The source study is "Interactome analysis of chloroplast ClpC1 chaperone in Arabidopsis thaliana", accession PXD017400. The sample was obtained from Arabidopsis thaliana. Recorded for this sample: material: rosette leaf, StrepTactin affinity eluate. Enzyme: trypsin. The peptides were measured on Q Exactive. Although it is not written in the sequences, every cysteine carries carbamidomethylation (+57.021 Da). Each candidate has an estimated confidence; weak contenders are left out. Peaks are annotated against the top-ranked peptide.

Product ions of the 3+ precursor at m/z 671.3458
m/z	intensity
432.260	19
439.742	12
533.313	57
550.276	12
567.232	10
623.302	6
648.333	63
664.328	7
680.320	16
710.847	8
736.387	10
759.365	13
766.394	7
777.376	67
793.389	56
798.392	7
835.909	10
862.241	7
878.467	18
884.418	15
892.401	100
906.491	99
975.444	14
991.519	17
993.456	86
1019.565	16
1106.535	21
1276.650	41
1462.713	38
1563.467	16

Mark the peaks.
y4 = 432.26, y5 +T = 533.31, y6 +D = 648.33, y7 +E = 777.38, y8 +D = 892.40, y9 +T = 993.46, y10 +L = 1106.54, y12 +GL = 1276.65, y13 +W = 1462.71, y15^2 +AH = 835.91, b6 = 736.39, b7 +G = 793.39, b8 +L = 906.49, b9 +L = 1019.57, y7-H2O = 759.37, y9-H2O = 975.44, y16-H2O^2 = 884.42

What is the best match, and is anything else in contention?
ILDAHWGLLTDEDTSGLR (firm)

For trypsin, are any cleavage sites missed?
No missed sites.

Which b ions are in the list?
b6, b7, b8 and b9.